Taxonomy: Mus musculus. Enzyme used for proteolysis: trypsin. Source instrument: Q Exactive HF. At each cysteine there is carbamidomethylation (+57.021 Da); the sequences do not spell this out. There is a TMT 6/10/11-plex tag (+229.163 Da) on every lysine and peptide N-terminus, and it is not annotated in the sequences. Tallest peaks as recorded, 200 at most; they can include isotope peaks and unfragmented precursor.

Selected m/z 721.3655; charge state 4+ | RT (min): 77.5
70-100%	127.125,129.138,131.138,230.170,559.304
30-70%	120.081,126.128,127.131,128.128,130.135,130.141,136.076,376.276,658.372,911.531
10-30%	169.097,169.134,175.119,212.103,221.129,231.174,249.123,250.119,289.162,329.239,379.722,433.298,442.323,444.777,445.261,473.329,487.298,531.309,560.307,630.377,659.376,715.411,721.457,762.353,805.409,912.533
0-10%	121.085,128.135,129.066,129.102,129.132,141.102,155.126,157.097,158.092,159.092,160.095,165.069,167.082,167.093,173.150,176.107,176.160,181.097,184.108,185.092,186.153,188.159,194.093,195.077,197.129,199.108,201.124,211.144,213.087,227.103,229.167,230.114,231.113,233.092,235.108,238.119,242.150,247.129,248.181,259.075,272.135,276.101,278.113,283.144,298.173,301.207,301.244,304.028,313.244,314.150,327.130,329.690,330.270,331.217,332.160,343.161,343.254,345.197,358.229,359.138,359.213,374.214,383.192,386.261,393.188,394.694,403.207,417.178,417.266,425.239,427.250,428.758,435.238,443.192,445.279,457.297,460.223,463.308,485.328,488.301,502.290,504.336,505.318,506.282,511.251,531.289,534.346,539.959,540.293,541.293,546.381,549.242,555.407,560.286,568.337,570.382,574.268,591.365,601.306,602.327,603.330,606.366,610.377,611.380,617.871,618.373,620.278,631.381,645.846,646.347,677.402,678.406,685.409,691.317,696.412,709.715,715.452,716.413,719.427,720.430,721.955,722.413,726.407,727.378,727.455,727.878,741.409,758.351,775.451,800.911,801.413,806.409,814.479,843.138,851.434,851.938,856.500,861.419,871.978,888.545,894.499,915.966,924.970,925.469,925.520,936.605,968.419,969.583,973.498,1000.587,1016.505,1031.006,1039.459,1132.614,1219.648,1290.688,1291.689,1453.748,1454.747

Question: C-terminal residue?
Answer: Arginine [R].

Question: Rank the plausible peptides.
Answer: AGSNVM[Oxidation]QTFTFYASEDKLENR
Conf.: firm, 99%

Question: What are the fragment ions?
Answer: 120.081 imm(F), 121.085 imm(F) 13C, 126.128 reporter, 127.125 reporter, 127.131 reporter, 128.128 reporter, 128.135 reporter, 129.132 reporter, 129.138 reporter, 130.135 reporter, 130.141 reporter, 131.138 reporter, 136.076 imm(Y), 158.092 y1-NH3, 175.119 y1, 230.170 tag ion, 231.174 tag ion 13C, 272.135 y2-NH3, 289.162 y2, 301.207 b1, 358.229 b2, 417.266 a3, 427.250 b3-H2O, 444.777 y5++, 445.261 b3, 445.279 y5++ 13C, 502.290 y6++, 531.289 y4, 531.309 a4, 559.304 b4, 560.307 b4 13C, 630.377 a5, 631.381 a5 13C, 645.846 y9++, 646.347 y9++ 13C, 658.372 b5, 659.376 b5 13C, 727.378 y10++, 727.878 y10++ 13C, 741.409 b6-CH4SO, 800.911 y11++, 801.413 y11++ 13C, 805.409 b6, 806.409 b6 13C, 851.434 y12++, 851.938 y12++ 13C, 861.419 y20+++, 888.545 y5, 915.966 y13-H2O++, 924.970 y13++, 925.469 y13++ 13C, 1016.505 b8-H2O, 1031.006 y15-NH3++, 1132.614 y7, 1219.648 y8, 1290.688 y9, 1291.689 y9 13C, 1453.748 y10, 1454.747 y10 13C

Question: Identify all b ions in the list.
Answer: b1, b2, b3, b4, b5 and b6.

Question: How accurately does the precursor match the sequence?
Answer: The calculated m/z is 721.3653, so the error is +0.2 ppm.